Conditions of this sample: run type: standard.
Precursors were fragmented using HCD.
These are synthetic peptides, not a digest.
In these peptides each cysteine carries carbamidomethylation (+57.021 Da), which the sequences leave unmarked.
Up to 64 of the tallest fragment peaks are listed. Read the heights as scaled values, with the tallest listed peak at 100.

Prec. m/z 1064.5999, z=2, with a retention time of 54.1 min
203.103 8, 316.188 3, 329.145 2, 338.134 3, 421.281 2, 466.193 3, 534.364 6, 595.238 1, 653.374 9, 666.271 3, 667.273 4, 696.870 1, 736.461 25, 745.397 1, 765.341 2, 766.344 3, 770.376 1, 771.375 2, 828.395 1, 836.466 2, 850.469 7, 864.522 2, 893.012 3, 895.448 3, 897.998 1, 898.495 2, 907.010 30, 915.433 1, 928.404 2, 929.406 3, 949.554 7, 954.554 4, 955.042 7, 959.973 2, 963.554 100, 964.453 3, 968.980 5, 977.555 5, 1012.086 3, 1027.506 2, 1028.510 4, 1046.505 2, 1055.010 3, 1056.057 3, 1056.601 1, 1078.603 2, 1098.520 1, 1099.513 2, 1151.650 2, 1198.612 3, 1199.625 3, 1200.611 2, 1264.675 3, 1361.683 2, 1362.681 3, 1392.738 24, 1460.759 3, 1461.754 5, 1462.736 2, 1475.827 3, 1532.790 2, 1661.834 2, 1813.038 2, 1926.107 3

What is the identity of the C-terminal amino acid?
Serine, S.

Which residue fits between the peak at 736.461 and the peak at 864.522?
A gap of 128.061 fits glutamine (Q), residue mass 128.059.

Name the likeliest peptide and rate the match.
  PARSLQPQVTWQPPLLLPS - high

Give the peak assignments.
{"b17 2+": 963.55, "b16 2+": 907.01, "y7": 736.46, "b12": 1392.74, "b6": 653.37, "y2": 203.10, "b17-NH3 2+": 955.04, "b15 2+": 850.47, "a9": 949.55, "int. PPLLL": 534.36, "b9": 977.56, "b17-H2O 2+": 954.55, "b11": 1264.68, "y13": 1475.83, "b18 2+": 1012.09, "b17": 1926.11, "y3": 316.19, "y8": 864.52, "int. PPLL": 421.28, "b16-NH3 2+": 898.50, "y10": 1151.65, "b10": 1078.60, "b13 2+": 745.40, "b12 2+": 696.87, "b16-H2O 2+": 898.00}
Probably mixed in: SIYDKYGSLGLYVAEQFGD, charge 2, m/z 1063.01; its peaks: y3 338.13, y4 466.19, y5 595.24, y6 666.27, y7 765.34, b6 770.38, y8 928.40, b9 1027.51